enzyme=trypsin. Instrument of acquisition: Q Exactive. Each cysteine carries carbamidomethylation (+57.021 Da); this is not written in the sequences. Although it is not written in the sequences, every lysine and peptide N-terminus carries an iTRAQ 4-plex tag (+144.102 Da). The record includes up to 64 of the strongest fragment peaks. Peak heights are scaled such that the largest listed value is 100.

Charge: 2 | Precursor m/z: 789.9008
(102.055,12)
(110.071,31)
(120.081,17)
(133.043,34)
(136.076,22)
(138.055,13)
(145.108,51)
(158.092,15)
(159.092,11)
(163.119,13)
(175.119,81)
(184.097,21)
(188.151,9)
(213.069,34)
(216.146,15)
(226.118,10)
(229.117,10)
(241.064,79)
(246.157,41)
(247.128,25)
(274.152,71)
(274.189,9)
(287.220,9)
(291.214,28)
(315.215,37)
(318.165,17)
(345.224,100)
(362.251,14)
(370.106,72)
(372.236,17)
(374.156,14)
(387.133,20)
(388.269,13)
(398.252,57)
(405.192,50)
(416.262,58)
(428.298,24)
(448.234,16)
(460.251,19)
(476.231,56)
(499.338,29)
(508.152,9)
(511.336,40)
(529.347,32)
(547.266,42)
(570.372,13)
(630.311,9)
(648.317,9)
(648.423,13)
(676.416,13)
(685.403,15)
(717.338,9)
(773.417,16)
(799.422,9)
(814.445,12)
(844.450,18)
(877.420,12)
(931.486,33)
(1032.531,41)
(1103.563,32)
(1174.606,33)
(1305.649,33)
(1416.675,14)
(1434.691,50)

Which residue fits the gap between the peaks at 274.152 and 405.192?
The gap comes to 131.040. The residue that fits is methionine (M), residue mass 131.040.

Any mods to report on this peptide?
No.

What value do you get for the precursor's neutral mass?
Evaluating 2 × (m/z − 1.00728) gives 1577.787 Da.

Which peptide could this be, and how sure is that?
#1 EMAATSAAIEDAVR, probability 99%

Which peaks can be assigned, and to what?
y(3) (345.224), y(1) (175.119), b(1) (274.152), b(3) (476.231), intact tag (145.108), b(2) (405.192), b(4) (547.266), a(1) (246.157), y(10) (1032.531), y(12) (1174.606), y(9) (931.486), y(13) (1305.649), y(11) (1103.563), y(4) (460.251), y(8) (844.450), a(3) (448.234), y(7) (773.417), y(1)-NH3 (158.092), b(8) (877.420), E immonium (102.055), b(5) (648.317), b(6)-H2O (717.338), y(2) (274.189)

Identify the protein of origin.
Huntingtin-interacting protein 1-related protein (Hip1r, Q9JKY5), residues 786 to 799.